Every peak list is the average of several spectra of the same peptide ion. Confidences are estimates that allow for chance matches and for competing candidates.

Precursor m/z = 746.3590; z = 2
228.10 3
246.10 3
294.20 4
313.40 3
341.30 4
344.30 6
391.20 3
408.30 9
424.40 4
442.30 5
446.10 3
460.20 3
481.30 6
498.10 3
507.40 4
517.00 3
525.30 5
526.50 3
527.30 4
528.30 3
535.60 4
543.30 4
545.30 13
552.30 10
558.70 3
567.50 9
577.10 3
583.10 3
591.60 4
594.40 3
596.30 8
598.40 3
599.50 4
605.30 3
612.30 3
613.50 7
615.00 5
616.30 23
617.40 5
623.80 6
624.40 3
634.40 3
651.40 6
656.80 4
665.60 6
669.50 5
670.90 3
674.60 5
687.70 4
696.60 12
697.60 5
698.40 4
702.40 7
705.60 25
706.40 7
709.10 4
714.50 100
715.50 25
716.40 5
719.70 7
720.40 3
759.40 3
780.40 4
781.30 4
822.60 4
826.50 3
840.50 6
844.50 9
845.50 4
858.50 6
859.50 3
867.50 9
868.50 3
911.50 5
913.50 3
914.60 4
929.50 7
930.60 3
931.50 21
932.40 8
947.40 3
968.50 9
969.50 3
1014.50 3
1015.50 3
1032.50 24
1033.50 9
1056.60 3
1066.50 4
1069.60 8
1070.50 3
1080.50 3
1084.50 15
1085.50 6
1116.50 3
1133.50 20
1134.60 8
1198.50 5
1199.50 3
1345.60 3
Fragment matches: [(294.20, "y2 +M(+15.99)K"), (408.30, "y3 +N"), (545.30, "y4 +H"), (616.30, "y5 +A"), (844.50, "y7 +EV"), (931.50, "y8 +S"), (1032.50, "y9 +T"), (1133.50, "y10 +T"), (567.50, "y10++"), (246.10, "b3 +SGT"), (460.20, "b5 +LT"), (947.40, "b10"), (1084.50, "b11 +H"), (1198.50, "b12 +N"), (1345.60, "b13 +M(+15.99)"), (391.20, "y3-NH3"), (527.30, "y4-H2O"), (826.50, "y7-H2O"), (913.50, "y8-H2O"), (1014.50, "y9-H2O"), (1116.50, "y10-NH3"), (228.10, "b3-H2O"), (341.30, "b4-H2O"), (442.30, "b5-H2O"), (543.30, "b6-H2O"), (759.40, "b8-H2O"), (858.50, "b9-H2O"), (929.50, "b10-H2O"), (1066.50, "b11-H2O"), (617.40, "y5 isotope"), (845.50, "y7 isotope"), (859.50, "b9-H2O isotope"), (930.60, "b10-H2O isotope"), (932.40, "y8 isotope"), (1033.50, "y9 isotope"), (1085.50, "b11 isotope"), (1134.60, "y10 isotope"), (1199.50, "b12 isotope")]
Top hit: SGTLTTSEVAHNM(+15.99)K (0.99)
Modified residues: oxidation on M13 | Backbone bonds with an ion: 10 of 13 | Source protein: Elongation factor 2 (eft201, O14460) | Location: 466-479 | Protein's organism: Schizosaccharomyces pombe | Stretches of unproven order: S1-T3, E8-V9

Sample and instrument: The sample was sourced from Schizosaccharomyces pombe. Dissociation method: CID. Fragments were measured at unit resolution, so match them within 0.5 m/z.